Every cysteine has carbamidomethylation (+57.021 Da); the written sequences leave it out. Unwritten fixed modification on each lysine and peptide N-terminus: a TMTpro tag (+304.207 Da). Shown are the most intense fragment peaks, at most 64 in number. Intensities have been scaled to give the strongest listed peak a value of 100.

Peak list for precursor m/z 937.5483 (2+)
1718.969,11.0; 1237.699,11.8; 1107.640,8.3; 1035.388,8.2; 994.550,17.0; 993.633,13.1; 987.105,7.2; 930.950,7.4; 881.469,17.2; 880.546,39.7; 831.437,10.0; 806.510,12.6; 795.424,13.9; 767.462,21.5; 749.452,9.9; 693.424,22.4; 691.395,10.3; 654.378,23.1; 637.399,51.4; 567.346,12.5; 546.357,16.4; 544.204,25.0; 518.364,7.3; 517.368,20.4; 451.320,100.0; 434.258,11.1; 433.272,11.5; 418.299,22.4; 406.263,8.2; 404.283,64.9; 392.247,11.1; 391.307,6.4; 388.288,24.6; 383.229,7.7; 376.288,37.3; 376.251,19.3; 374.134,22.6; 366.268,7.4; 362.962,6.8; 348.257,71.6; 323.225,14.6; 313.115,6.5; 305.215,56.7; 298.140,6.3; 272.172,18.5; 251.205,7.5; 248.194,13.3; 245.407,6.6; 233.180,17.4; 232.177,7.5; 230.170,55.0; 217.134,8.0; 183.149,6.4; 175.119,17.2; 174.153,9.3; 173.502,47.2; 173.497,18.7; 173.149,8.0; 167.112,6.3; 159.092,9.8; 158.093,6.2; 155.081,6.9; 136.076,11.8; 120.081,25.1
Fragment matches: 451.320 [y1 +K], 637.399 [y2 +W], 881.469 [y4 +ED], 994.550 [y5 +L], 1107.640 [y6 +L], 404.283 [b1 +V], 567.346 [b2 +Y], 654.378 [b3 +S], 767.462 [b4 +L], 880.546 [b5 +L], 993.633 [b6 +L], 1237.699 [b8 +ED], 749.452 [b4-H2O], 376.288 [a1], 136.076 [Y immonium], 159.092 [W immonium], 305.215 [tag ion]
Proposed sequence: VYSLLLEDWK
Match confidence: very strong, 99%
Elemental formula: C77[13C]14H142N14[15N]4O23
Theoretical neutral mass: 1873.0846 Da
Precursor mass error: -1.4 ppm
Backbone bonds with an ion: 8 of 9

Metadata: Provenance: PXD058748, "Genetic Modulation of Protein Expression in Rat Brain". Sampled organism(s): Rattus norvegicus. Sample details: material: whole brain. Proteolysis was carried out with trypsin. The instrument was Orbitrap Fusion, and the fragmentation method was HCD.